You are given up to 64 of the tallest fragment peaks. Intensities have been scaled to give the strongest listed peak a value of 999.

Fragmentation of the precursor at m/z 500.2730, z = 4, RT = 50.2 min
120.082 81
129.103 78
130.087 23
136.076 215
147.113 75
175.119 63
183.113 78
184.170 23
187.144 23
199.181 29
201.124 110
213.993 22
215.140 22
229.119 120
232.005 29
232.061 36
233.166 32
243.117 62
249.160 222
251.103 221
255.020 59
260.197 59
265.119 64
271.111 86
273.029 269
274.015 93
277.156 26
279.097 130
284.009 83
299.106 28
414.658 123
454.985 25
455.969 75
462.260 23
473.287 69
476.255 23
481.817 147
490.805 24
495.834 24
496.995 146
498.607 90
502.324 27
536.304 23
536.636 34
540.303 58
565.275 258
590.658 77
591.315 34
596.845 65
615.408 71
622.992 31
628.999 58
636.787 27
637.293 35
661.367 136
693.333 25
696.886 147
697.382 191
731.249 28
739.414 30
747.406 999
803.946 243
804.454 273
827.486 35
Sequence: LDYITAEIKRYESQLR
Match confidence: 0.99
Mods: none | Chemical formula: C89H144N24O28 | Calculated monoisotopic mass: 1997.0582 Da | Error: +2.4 ppm | Matched intensity: 48% | Protein match: Prefoldin subunit 6 (PFDN6, O15212) | Location: 80-95 | Neutral mass: 1997.063 Da | Order taken from the database: R10-L15
Annotation: 136.076: imm. Y | 175.119: y1+ | 201.124: a2+ | 229.119: b2+ | 476.255: y7++ | 498.607: y12+++ | 536.304: y13+++ | 536.636: y13+++ isotope | 540.303: y8++ | 590.658: y14+++ | 596.845: y9++ | 628.999: y15+++ | 661.367: y10++ | 696.886: y11++ | 697.382: y11++ isotope | 747.406: y12++ | 803.946: y13++ | 804.454: y13++ isotope

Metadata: The sample material stems from Homo sapiens. Digestion enzyme: trypsin. Fragmentation mode: HCD.